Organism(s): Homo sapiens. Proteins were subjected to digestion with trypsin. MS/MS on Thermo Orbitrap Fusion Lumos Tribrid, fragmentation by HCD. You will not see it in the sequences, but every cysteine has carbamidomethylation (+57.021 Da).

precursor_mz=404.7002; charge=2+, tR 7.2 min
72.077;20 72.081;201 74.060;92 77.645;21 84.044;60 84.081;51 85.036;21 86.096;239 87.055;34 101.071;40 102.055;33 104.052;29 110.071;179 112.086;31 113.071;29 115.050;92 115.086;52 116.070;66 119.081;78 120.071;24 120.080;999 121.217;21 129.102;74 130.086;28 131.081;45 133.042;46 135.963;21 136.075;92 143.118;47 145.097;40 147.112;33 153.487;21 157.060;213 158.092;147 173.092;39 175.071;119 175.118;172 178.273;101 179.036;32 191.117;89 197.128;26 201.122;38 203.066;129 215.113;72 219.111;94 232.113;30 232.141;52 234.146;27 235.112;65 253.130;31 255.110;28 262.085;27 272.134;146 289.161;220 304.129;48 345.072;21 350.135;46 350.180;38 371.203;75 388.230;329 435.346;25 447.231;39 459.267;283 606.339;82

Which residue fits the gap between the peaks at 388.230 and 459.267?
Delta = 71.037; match: alanine (A) (residue mass 71.037).

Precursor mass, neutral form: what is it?
That works out to 807.386 Da: (m/z − 1.00728) × 2.

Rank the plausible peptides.
1. SDFAVGGR [firm, 99%]

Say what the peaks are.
{"imm. F": 120.080, "y4": 388.230, "y5": 459.267, "y3": 289.161, "imm. V": 72.081, "y1": 175.118, "y1-NH3": 158.092, "y3-NH3": 272.134, "b2": 203.066, "a2": 175.071, "internal-FA": 219.111, "internal-GG": 115.050, "internal-FA-CO": 191.117, "y6": 606.339, "y4-NH3": 371.203, "y2-NH3": 215.113, "y2": 232.141, "b3": 350.135, "internal-GG-CO": 87.055, "imm. R-NH3": 112.086}